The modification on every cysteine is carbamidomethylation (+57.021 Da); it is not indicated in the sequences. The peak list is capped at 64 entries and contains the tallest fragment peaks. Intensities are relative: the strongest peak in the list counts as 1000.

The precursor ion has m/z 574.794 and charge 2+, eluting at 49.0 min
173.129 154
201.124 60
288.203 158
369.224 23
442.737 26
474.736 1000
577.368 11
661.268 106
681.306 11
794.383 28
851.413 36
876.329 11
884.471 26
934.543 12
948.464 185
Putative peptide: SLPGLM[Oxidation]MDLR
Reliability: 0.60
Not ruled out: SLPGLMM[Oxidation]DLR [0.35]
Too few site-determining ions to place the modification firmly.
Observed mass: 1147.573 Da
Interpreted peaks (best match): {"288.20": "y2", "681.31": "y5", "794.38": "y6", "851.41": "y7", "948.46": "y8", "474.74": "y8++", "201.12": "b2", "884.47": "y8-CH4SO", "442.74": "y8-CH4SO++", "173.13": "a2", "661.27": "int(PGLM[Oxidation]MD)"}

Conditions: In terms of species, the sample is from Homo sapiens. Acquired with HCD fragmentation.